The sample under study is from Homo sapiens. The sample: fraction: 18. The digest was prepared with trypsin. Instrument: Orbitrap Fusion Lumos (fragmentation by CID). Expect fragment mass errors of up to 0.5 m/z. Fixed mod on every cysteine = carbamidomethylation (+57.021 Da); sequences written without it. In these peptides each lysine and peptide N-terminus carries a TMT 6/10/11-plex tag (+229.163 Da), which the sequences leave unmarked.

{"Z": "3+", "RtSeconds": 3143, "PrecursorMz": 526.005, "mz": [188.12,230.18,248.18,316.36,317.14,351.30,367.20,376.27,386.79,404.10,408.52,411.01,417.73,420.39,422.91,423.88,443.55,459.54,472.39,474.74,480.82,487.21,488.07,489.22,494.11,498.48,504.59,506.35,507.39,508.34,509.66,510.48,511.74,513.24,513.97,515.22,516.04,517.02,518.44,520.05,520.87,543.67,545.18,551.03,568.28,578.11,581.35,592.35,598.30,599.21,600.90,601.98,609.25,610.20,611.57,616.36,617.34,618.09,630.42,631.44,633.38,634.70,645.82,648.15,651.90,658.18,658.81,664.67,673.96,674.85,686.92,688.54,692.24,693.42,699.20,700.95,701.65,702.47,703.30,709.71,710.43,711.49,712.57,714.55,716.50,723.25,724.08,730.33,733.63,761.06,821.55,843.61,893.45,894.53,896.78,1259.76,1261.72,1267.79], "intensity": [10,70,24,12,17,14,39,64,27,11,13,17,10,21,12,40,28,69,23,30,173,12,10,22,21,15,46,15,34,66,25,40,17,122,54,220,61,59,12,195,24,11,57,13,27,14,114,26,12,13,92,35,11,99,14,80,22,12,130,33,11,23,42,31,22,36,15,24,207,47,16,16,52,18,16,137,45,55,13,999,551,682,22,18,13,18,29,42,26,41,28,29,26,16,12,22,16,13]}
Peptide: SVIENAKK
Certainty: uncertain
Lower-ranked matches: SEVAAGVKK [outside chance]
Another sequence also explains some of the peaks.
Fragment annotation (first sequence):
| m/z | ion |
|---|---|
| 376.27 | y1 |
| 386.79 | b5++ |
| 515.22 | y5-H2O++ |
| 520.05 | parent-H2O+++ |
| 581.35 | y6++ |
| 600.90 | b7++ |
| 630.42 | y7++ |
| 733.63 | y2 |
| 843.61 | b6 |
| 1259.76 | y7 |